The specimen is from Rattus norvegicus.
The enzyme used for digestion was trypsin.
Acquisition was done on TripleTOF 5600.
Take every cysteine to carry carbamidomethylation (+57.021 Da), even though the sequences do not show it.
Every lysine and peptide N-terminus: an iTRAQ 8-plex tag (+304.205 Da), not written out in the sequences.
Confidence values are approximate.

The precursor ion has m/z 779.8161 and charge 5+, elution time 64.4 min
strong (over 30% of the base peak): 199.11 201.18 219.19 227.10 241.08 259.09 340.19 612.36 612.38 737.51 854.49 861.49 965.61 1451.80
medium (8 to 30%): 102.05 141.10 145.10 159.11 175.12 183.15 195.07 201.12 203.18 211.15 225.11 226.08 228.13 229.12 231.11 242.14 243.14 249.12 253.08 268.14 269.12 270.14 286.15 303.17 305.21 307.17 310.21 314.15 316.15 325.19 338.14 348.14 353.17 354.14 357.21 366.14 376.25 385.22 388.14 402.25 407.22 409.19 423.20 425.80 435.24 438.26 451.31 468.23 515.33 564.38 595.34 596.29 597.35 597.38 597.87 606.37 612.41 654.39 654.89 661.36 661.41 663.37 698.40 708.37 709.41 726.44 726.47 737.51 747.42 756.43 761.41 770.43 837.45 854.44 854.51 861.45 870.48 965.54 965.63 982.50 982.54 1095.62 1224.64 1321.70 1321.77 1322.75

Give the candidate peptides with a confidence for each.
KLDLDNSGSLSVEEFMSLPELQQNPLVQR
Reliability: 99%

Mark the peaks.
286.15 y2-NH3
305.21 intact tag
310.21 internal PLV
316.15 internal SVE
325.19 internal NPL
340.19 internal LPE
385.22 y3-NH3
402.25 y3
425.80 b2²⁺
515.33 y4
597.38 b5²⁺
612.38 y5
654.39 b6²⁺
661.36 y11²⁺
709.41 y6-NH3
726.44 y6
737.51 b1
761.41 y13²⁺
837.45 y7-NH3
854.49 y7
861.49 b11-NH3²⁺
965.63 b3
982.54 y8
1095.62 y9
1321.70 y11

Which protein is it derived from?
Calcineurin subunit B type 1 (Ppp3r1, P63100), residues 29 to 57.